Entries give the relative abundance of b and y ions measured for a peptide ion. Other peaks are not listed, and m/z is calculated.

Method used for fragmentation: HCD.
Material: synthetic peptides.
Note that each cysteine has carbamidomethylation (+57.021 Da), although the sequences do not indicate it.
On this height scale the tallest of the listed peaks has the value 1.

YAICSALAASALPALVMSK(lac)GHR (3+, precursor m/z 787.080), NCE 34
> 175.119 0.16 = y1
> 235.108 0.26 = b2
> 312.178 0.02 = y2
> 348.192 0.05 = b3
> 369.199 0.04 = y3
> 569.315 0.04 = y4
> 584.319 0.17 = y10 2+
> 640.861 0.02 = y11 2+
> 656.347 0.09 = y5
> 755.414 0.02 = y14 2+
> 787.388 0.23 = y6
> 847.475 0.01 = y16 2+
> 886.456 0.19 = y7
> 999.540 0.09 = y8
> 1070.578 0.08 = y9
> 1167.630 1.00 = y10
> 1280.714 0.12 = y11
> 1351.751 0.06 = y12
> 1438.783 0.08 = y13
> 1509.821 0.04 = y14
> 1580.858 0.03 = y15

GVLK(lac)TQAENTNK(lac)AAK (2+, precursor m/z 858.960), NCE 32
> 147.113 0.17 = y1
> 218.150 0.18 = y2
> 270.181 0.24 = b3
> 289.187 0.40 = y3
> 470.297 0.19 = b4
> 489.303 0.17 = y4
> 571.345 0.09 = b5
> 603.346 0.10 = y5
> 624.315 0.10 = y11 2+
> 699.404 0.02 = b6
> 704.394 0.08 = y6
> 724.373 0.10 = y12 2+
> 770.441 0.11 = b7
> 818.437 0.41 = y7
> 830.449 0.01 = y14 2+
> 947.479 0.15 = y8
> 1018.516 0.55 = y9
> 1146.575 0.28 = y10
> 1247.623 1.00 = y11
> 1447.739 0.03 = y12

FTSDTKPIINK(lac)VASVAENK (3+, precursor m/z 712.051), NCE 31
> 147.113 1.00 = y1
> 249.123 0.39 = b2
> 261.156 0.57 = y2
> 390.198 0.12 = y3
> 409.224 0.02 = y8 2+
> 445.735 0.01 = b8 2+
> 451.182 0.05 = b4
> 461.235 0.33 = y4
> 502.277 0.02 = b9 2+
> 509.282 0.11 = y9 2+
> 552.230 0.12 = b5
> 559.298 0.01 = b10 2+
> 560.304 0.18 = y5
> 647.336 0.35 = y6
> 659.356 0.25 = b11 2+
> 680.325 0.10 = b6
> 718.373 0.89 = y7
> 727.914 0.06 = y13 2+
> 744.409 0.05 = b13 2+
> 791.962 0.08 = y14 2+
> 817.441 0.35 = y8
> 842.486 0.14 = y15 2+
> 890.462 0.15 = b8
> 899.999 0.02 = y16 2+
> 937.499 0.28 = b17 2+
> 943.515 0.32 = y17 2+
> 994.039 0.01 = y18 2+
> 994.520 0.12 = b18 2+
> 1003.546 0.10 = b9
> 1017.557 0.03 = y9
> 1117.589 0.07 = b10
> 1131.600 0.06 = y10
> 1244.684 0.05 = y11
> 1317.705 0.05 = b11
> 1454.821 0.22 = y13